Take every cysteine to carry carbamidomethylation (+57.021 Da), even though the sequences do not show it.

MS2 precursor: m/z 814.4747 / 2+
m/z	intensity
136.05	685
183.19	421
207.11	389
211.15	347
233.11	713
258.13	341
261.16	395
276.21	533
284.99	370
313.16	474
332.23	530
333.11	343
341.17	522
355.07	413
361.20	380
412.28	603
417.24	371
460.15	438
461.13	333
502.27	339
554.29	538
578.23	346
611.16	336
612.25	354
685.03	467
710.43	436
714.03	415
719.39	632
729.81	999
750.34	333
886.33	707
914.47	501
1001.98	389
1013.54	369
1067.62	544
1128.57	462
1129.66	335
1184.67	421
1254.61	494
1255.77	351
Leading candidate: IPYAGIVVNQIVVDK
Estimated confidence: high
Chemical formula: C76H126N18O21
Theoretical neutral mass: 1626.9345 Da
Cleavages seen: 7 of 14
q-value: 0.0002
Measured neutral mass: 1626.935 Da
Fragment annotation:
136.05,Y immonium
183.19,a2+
211.15,b2+
361.20,y3+
460.15,y4+
502.27,b5+
914.47,y8+
1013.54,y9+
1254.61,y12+
1255.77,y12+ M+1

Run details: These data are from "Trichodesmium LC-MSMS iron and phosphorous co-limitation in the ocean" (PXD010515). The sample originates from Trichodesmium erythraeum IMS101. Sample details: strain: IMS101. The proteins were cleaved with trypsin. Data acquired on Orbitrap Fusion. Fragment m/z values are accurate only to about 0.5.